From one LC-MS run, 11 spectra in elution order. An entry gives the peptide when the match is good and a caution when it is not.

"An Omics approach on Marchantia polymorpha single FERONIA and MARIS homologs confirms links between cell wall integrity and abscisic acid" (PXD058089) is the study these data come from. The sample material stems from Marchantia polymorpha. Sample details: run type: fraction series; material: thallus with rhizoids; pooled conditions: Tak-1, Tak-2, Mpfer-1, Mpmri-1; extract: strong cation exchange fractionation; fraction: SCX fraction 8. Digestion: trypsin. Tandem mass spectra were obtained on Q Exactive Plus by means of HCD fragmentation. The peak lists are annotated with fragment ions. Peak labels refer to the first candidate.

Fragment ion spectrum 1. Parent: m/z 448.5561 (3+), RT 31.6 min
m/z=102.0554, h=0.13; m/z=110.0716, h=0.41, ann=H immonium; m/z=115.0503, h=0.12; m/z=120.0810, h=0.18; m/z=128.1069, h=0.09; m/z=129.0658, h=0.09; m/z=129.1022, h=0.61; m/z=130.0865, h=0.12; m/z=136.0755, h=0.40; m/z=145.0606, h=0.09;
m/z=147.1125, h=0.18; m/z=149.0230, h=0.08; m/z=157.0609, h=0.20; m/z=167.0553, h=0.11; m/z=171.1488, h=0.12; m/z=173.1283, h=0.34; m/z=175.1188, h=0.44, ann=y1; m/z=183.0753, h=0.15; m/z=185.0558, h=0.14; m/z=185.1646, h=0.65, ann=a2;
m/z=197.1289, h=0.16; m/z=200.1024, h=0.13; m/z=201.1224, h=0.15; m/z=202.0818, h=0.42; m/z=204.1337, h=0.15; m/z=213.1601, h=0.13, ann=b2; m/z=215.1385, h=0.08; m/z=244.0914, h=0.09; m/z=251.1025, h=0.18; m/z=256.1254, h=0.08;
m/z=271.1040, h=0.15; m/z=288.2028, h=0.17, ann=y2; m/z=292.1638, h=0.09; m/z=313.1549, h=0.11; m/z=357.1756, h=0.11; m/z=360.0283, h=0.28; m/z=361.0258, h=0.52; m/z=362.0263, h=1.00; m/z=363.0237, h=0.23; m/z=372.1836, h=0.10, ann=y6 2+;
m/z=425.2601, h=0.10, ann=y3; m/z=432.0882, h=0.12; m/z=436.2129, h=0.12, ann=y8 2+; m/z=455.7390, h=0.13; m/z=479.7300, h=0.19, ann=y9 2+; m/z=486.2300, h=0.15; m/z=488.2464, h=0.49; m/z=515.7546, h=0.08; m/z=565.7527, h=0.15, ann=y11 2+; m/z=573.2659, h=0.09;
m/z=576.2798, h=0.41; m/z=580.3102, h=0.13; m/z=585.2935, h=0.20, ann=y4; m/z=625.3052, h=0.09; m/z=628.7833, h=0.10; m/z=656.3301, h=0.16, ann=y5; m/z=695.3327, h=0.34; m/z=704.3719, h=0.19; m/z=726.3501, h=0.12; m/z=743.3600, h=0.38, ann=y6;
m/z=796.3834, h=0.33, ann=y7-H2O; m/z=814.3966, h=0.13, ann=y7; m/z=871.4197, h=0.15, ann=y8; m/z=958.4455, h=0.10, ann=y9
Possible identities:
#1 LVGDSGASAC(cam)HLR isolated at M+1, 99%

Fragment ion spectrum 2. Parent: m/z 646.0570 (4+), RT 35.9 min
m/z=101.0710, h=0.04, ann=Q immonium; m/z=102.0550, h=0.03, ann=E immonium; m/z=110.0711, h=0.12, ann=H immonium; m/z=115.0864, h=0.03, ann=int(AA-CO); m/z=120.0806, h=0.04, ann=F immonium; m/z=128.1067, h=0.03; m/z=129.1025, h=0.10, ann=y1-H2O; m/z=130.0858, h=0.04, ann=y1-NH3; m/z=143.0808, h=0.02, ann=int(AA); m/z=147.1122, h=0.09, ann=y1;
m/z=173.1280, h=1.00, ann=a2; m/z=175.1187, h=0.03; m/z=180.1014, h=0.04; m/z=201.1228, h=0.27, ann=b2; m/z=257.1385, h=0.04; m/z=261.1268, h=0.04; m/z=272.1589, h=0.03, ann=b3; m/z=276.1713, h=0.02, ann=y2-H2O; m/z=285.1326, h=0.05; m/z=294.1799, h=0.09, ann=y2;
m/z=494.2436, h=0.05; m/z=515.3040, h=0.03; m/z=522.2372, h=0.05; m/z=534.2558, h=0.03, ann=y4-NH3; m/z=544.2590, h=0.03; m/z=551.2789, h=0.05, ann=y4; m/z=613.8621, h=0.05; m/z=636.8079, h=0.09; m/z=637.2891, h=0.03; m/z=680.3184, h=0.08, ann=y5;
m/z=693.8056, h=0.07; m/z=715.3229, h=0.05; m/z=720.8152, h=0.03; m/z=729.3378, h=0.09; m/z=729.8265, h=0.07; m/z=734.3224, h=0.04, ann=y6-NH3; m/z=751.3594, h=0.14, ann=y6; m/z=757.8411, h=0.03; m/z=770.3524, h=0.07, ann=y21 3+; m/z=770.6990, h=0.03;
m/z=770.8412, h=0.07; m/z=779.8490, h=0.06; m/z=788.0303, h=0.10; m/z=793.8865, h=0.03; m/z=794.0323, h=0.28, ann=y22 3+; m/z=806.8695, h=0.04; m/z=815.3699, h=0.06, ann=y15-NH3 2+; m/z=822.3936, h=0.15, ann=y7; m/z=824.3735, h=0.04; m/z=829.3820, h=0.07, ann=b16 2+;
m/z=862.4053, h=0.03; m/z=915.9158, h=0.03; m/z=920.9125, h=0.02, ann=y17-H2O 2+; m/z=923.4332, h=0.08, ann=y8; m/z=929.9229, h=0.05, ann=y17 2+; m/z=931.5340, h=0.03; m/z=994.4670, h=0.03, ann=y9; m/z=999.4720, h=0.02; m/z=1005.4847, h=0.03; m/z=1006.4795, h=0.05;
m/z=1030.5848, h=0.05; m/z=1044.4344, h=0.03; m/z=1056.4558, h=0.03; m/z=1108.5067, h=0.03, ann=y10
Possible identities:
#1 SLAAQNHPDKHSGENATAAEQEFK isolated at M+1, 95%

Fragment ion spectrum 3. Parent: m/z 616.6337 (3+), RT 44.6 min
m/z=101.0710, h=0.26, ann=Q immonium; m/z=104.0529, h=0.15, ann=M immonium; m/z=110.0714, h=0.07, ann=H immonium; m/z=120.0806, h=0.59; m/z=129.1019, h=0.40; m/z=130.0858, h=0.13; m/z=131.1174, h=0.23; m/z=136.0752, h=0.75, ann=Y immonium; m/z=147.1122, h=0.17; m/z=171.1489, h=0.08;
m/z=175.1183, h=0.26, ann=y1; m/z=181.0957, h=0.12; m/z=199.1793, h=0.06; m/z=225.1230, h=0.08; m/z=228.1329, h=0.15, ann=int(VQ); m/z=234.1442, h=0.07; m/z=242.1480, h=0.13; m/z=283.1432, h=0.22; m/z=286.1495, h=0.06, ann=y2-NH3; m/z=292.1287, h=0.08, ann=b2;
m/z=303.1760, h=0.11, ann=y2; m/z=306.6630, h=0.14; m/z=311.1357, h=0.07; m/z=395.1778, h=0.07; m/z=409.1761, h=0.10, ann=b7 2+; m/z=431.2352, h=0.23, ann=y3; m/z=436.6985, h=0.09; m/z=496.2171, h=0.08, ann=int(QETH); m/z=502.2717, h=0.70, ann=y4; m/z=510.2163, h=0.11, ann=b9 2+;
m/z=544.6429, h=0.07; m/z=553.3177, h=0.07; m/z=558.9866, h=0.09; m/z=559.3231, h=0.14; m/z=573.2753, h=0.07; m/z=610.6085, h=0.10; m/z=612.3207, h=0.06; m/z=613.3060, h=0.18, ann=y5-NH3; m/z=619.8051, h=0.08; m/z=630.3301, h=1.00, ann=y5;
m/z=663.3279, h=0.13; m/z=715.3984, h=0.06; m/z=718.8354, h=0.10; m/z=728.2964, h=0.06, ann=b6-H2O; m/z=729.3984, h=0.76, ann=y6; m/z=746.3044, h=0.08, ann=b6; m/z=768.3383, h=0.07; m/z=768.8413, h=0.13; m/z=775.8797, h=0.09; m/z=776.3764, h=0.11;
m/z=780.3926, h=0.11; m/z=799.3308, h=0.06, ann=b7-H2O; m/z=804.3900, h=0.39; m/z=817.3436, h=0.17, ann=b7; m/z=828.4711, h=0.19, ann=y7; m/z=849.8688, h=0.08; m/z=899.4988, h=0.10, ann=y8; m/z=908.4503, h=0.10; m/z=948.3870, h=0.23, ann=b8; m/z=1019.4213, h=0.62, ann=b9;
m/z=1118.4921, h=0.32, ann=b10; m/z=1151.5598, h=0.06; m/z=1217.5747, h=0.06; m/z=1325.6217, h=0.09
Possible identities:
#1 YQETHSAMAVVQAQQR isolated at M+1, 99%

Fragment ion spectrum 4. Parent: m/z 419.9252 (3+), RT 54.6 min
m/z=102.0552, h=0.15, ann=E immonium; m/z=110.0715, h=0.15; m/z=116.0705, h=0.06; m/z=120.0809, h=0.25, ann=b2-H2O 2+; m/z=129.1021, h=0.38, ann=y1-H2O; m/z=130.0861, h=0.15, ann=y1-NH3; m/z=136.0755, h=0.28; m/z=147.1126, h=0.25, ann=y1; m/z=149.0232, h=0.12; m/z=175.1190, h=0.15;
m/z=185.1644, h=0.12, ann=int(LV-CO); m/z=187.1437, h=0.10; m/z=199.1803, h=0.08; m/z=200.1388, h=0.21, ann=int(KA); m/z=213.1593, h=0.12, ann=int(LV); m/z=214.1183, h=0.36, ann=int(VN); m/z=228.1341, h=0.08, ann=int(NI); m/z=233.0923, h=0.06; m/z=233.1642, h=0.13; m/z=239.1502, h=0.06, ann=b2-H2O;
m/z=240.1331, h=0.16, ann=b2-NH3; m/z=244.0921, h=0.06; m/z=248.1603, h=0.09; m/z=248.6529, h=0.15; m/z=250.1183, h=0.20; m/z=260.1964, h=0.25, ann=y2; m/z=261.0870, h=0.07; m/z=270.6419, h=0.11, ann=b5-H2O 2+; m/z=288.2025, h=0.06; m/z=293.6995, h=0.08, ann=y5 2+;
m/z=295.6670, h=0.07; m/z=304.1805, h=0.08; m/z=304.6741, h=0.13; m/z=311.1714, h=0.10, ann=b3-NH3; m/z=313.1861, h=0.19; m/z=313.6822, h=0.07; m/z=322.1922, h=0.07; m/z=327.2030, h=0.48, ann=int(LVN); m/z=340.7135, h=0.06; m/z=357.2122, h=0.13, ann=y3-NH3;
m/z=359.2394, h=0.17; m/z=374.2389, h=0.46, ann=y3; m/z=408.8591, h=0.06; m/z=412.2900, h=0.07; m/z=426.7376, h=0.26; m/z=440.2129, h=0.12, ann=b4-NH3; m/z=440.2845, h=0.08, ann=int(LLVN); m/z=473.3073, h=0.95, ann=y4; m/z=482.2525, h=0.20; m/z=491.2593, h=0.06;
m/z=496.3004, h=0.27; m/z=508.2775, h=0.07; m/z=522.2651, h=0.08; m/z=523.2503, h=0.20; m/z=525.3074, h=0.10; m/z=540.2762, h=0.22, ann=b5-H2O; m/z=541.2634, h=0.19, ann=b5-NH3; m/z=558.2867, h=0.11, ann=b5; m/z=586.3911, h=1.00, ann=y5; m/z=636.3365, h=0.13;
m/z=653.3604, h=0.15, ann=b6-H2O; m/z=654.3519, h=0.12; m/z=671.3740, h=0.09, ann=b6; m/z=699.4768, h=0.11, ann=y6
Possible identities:
#1 QKAETLLVNIK isolated at M+1, 99%

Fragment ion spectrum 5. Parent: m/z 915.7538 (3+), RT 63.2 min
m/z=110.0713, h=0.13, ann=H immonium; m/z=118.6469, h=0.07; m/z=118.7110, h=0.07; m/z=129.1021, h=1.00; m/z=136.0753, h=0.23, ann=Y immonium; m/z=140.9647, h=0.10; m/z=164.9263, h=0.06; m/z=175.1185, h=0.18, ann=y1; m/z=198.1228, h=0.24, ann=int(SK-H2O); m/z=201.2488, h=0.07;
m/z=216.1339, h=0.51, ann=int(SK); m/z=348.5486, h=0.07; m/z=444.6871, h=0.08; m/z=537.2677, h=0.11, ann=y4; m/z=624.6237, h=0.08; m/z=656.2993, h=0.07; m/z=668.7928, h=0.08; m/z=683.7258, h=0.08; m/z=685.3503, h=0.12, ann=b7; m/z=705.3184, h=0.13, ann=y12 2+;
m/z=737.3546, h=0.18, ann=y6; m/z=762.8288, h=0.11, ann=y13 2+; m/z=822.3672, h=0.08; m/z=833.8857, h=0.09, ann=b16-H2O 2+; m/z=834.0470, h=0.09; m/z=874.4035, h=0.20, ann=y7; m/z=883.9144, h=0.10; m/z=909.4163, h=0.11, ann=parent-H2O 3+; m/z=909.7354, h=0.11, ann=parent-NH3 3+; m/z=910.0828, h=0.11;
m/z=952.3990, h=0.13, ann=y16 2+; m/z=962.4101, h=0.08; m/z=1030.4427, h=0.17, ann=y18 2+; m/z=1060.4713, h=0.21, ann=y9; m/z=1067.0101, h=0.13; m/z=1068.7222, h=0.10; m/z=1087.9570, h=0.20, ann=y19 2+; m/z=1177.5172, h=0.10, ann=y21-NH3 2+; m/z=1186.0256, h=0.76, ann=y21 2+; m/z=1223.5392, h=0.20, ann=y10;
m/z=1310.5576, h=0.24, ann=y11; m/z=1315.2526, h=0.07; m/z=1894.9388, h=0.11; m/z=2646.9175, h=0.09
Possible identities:
#1 ASSKPVDGVYSEDVSYGEHAEQYAR isolated at M+1, 99%

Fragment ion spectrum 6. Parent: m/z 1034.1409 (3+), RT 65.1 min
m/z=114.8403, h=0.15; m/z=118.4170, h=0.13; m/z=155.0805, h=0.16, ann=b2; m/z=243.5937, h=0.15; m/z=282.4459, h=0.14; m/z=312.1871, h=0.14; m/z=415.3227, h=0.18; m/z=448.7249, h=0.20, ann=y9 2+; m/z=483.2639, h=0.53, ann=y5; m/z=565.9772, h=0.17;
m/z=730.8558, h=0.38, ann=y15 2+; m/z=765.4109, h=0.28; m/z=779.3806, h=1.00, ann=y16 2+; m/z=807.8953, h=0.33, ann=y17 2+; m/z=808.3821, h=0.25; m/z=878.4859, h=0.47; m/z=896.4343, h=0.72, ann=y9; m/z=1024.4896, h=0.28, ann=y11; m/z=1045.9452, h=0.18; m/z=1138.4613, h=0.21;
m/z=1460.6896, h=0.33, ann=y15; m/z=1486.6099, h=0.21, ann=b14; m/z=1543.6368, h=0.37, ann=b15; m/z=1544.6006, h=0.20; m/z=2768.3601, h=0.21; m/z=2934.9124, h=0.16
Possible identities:
#1 GPPPHYGGPYN(deam)GYQGPPPNQGAPQGMPGGPR, 55%
#2 another sequence or form, 45%

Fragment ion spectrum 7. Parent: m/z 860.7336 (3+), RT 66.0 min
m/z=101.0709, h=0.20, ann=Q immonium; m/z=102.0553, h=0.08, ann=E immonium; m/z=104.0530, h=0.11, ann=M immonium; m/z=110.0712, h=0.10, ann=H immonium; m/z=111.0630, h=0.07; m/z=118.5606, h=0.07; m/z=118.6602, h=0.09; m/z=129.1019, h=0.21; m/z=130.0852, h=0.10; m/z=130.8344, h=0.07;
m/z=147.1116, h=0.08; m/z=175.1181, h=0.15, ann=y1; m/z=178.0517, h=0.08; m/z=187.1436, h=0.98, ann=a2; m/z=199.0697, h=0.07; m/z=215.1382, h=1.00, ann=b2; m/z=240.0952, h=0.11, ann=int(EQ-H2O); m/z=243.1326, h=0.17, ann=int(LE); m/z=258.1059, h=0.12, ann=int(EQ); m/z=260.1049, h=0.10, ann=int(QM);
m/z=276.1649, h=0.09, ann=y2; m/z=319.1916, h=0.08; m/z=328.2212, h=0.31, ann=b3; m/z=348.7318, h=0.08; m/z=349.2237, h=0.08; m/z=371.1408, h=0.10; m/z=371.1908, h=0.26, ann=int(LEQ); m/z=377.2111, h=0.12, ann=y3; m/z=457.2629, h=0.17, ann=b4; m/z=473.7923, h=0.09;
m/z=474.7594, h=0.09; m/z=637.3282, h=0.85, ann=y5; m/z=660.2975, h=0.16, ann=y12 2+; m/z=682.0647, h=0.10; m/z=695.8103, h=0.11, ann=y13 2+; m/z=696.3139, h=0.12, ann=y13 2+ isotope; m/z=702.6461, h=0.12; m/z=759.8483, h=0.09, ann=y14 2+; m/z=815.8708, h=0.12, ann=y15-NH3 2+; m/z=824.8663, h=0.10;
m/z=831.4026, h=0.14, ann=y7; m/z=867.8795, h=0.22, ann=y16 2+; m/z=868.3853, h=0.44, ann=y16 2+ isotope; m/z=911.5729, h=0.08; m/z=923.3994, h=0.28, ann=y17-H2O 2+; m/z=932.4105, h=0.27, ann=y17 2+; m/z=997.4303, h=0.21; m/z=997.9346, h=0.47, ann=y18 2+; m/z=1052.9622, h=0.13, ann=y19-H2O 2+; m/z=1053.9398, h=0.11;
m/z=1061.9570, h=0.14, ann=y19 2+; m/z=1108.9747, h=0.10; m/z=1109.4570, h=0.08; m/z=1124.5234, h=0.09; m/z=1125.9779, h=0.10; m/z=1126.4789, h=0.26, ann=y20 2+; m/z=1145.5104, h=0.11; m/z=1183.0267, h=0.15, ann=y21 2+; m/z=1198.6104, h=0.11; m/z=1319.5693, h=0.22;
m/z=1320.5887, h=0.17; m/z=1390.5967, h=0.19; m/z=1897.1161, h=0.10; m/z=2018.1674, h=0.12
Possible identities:
#1 TLLEQMQ(deam)SEQASSANEGHPYTTR isolated at M+1, 45%
#2 TLLEQMQSEQASSANEGHPYTTR isolated at M+2, 30%
#3 TLLEQ(deam)MQSEQASSANEGHPYTTR isolated at M+1, 10%
#4 TLLEQMQSEQ(deam)ASSANEGHPYTTR isolated at M+1, 5%
Either deamidation, or the instrument picked a heavier isotope.

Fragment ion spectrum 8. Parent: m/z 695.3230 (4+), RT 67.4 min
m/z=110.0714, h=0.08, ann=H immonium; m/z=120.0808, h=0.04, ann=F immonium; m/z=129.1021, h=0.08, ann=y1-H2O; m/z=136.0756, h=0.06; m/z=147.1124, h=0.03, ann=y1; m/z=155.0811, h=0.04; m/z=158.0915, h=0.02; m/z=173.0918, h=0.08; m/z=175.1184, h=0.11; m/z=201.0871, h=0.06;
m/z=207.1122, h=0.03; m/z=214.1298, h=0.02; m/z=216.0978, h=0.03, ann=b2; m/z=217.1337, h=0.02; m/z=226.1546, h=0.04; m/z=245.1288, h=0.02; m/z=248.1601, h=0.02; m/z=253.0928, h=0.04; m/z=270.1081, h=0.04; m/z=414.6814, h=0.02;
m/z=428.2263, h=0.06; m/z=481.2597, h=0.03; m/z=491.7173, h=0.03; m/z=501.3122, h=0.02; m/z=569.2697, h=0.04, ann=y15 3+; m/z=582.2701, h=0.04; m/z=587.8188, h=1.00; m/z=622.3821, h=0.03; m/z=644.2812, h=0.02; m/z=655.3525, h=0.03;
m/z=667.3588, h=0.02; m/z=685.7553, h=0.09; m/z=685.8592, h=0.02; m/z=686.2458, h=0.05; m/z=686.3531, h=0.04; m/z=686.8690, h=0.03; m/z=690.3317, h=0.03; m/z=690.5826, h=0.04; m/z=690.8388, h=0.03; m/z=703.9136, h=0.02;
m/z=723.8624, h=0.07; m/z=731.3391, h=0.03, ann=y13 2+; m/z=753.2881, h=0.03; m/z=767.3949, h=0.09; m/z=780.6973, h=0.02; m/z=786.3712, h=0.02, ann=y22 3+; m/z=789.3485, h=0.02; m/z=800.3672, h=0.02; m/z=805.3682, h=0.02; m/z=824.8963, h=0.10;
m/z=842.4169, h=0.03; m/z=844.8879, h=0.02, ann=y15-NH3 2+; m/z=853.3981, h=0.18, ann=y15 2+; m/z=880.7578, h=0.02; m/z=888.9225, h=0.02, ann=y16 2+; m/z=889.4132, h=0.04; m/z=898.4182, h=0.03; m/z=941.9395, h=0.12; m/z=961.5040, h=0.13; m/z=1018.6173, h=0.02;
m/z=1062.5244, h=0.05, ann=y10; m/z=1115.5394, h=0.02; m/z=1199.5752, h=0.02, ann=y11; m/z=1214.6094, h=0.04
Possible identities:
#1 TNM(ox)GPPVDATAPFFDHPTSDTSGNRK isolated at M+2, 85%
#2 another sequence or form, 15%

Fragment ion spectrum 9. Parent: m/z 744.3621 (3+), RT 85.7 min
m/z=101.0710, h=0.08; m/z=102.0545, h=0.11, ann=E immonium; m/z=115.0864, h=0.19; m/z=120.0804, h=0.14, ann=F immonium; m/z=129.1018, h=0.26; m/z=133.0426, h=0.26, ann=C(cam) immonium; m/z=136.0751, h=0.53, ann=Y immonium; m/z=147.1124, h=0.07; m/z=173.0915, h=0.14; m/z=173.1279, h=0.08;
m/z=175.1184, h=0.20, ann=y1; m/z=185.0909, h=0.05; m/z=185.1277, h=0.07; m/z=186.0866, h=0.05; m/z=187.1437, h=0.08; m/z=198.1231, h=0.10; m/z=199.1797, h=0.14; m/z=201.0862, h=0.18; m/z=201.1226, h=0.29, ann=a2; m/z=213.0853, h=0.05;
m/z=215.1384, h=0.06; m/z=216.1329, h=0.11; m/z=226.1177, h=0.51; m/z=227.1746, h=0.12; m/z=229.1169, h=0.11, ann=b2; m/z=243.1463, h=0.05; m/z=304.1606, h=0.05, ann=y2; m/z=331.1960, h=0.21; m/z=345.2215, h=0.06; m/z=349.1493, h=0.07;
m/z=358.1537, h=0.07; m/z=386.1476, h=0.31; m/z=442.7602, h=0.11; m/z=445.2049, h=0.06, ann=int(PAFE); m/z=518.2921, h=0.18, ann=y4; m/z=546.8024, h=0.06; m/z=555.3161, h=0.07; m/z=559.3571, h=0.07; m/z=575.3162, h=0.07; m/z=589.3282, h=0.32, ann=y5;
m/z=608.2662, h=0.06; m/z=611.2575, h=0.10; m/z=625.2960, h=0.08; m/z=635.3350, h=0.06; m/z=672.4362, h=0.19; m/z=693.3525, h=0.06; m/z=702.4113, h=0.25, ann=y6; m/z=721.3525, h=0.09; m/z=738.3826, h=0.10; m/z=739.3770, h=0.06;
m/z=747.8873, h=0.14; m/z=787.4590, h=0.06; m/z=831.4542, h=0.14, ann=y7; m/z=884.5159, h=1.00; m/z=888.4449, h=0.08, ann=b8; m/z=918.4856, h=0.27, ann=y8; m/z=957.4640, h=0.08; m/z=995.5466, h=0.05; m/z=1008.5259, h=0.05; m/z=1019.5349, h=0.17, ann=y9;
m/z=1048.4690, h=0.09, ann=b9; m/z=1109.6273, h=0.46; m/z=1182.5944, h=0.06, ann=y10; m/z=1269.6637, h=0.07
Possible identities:
#1 DLSKPAFEC(cam)YTSEIATLER isolated at M+1, 99%

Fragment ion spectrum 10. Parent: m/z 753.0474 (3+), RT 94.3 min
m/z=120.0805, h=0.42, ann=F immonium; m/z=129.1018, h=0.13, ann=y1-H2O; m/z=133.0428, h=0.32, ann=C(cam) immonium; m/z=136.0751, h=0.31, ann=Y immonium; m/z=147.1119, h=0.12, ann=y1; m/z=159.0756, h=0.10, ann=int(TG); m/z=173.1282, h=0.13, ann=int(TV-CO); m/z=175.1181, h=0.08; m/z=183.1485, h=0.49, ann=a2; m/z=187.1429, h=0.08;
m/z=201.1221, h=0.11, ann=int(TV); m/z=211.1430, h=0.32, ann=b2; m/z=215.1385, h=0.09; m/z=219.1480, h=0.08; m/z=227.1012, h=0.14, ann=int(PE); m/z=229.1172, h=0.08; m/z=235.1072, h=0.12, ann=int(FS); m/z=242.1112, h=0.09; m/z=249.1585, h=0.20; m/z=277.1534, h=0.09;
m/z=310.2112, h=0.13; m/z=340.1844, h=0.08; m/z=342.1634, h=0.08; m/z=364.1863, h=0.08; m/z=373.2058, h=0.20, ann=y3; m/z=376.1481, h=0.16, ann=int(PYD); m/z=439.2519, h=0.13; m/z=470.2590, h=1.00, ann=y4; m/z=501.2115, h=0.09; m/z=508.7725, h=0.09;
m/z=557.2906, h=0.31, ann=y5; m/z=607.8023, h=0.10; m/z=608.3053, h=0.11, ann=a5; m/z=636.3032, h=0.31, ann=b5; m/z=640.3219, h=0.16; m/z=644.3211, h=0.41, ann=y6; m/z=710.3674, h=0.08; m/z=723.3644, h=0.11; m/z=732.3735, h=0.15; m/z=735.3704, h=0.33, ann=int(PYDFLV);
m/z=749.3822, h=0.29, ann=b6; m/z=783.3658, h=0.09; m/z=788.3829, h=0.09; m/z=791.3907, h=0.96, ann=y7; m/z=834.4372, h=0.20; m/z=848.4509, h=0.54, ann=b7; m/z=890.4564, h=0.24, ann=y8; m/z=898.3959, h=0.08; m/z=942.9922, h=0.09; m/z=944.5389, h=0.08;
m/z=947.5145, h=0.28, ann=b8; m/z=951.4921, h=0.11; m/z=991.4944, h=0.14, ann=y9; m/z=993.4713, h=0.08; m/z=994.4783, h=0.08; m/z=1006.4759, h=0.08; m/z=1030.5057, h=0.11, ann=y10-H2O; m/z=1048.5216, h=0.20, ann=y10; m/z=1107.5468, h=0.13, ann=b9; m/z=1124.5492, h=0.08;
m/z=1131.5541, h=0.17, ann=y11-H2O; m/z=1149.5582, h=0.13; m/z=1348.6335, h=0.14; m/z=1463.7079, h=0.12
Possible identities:
#1 LPYDFLVVC(cam)TGTVFSSPPEK isolated at M+1, 99%

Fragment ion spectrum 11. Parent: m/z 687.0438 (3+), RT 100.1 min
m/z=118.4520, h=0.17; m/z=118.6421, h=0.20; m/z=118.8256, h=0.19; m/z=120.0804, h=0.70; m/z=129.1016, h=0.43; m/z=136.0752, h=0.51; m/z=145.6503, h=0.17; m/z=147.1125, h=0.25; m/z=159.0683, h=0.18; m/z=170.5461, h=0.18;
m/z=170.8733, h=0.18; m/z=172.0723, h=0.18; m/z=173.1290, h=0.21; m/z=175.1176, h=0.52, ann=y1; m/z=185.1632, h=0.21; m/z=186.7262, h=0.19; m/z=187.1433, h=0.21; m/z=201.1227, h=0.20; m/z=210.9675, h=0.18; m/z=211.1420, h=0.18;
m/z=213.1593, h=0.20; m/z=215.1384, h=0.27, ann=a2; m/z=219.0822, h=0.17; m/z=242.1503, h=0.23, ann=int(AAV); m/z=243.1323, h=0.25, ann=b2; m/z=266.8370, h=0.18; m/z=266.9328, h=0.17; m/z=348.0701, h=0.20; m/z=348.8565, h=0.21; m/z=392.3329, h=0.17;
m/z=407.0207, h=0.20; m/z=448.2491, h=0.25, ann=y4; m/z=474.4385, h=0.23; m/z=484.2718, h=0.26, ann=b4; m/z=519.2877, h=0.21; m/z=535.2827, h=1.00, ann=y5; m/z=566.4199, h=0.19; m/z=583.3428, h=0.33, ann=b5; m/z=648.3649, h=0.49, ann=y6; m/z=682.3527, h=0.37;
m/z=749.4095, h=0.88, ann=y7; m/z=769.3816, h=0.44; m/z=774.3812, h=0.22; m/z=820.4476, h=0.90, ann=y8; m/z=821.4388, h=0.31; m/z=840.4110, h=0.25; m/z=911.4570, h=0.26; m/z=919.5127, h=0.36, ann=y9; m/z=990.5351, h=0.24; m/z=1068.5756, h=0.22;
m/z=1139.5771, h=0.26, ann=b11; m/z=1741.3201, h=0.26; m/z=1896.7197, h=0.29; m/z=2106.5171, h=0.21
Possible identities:
#1 LEQLVGDLEAAVATISSSVR isolated at M+1, 99%